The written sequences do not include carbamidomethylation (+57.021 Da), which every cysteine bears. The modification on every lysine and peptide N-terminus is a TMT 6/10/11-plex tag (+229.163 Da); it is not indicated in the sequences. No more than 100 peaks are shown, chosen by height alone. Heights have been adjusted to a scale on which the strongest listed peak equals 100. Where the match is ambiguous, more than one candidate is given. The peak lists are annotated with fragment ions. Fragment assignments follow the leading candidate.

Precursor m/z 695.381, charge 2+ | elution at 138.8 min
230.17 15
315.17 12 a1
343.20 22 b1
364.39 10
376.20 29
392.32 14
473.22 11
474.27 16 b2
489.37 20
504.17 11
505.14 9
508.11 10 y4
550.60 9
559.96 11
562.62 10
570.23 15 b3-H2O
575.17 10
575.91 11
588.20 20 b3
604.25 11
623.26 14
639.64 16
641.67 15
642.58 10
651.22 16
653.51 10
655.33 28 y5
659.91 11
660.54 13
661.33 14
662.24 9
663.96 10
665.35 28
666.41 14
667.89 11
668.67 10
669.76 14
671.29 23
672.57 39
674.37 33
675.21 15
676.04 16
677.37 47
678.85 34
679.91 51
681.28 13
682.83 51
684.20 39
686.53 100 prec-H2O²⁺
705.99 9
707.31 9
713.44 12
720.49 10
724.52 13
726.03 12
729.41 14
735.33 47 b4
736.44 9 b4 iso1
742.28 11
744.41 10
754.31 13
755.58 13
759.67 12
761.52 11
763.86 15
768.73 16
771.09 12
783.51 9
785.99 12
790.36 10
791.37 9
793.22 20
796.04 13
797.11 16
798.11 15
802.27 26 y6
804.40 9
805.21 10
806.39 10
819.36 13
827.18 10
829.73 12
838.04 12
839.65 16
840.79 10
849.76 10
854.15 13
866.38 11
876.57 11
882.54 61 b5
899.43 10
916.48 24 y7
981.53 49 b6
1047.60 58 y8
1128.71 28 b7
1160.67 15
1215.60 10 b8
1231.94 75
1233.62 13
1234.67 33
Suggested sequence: LMNFFVFSR (near certain)
Modifications: only the fixed ones; Intensity explained: 28%; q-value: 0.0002; Protein match: Mesoderm-specific transcript homolog protein (MEST, Q5EB52); Neutral mass: 1388.747 Da

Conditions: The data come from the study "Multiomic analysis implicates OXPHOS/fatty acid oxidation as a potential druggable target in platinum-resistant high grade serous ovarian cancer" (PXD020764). The sample is from Homo sapiens. The peptides come from proteins digested with trypsin. Tandem mass spectra were obtained on Orbitrap Fusion by means of CID fragmentation. Fragment m/z values are accurate only to about 0.5.